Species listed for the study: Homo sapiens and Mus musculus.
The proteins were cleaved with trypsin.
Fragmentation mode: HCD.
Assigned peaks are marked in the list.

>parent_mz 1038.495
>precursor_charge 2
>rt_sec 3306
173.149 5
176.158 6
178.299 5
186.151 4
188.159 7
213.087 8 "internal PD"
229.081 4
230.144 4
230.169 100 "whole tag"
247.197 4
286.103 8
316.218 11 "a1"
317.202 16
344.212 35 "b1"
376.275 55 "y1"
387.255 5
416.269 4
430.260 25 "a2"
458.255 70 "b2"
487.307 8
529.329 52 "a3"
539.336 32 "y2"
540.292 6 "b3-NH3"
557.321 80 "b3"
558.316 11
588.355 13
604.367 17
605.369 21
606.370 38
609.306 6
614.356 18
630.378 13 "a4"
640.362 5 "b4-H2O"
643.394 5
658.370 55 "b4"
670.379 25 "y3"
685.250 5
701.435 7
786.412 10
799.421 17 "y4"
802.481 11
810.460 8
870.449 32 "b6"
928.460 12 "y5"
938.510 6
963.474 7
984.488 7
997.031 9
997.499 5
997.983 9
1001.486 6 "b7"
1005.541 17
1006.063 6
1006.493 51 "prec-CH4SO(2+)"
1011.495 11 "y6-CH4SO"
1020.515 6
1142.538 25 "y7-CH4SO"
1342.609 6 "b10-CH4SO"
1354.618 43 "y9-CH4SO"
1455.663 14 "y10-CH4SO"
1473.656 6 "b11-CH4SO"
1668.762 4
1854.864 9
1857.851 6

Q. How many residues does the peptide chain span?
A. 13 residues long.

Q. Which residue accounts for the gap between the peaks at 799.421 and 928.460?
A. Taking the difference yields 129.039, in agreement with glutamate (E), residue mass 129.043.

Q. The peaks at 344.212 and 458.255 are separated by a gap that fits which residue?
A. The interval measures 114.043 and matches asparagine (N), residue mass 114.043.

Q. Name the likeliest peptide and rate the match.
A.
* (tmt)-NNVTPDMM(ox)EEMYK(tmt) (fairly high)
* (tmt)-NNVTPDM(ox)MEEMYK(tmt) (very low)
Positional isomers that this scan does not fully resolve.

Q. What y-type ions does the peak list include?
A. y1, y2, y3, y4 and y5.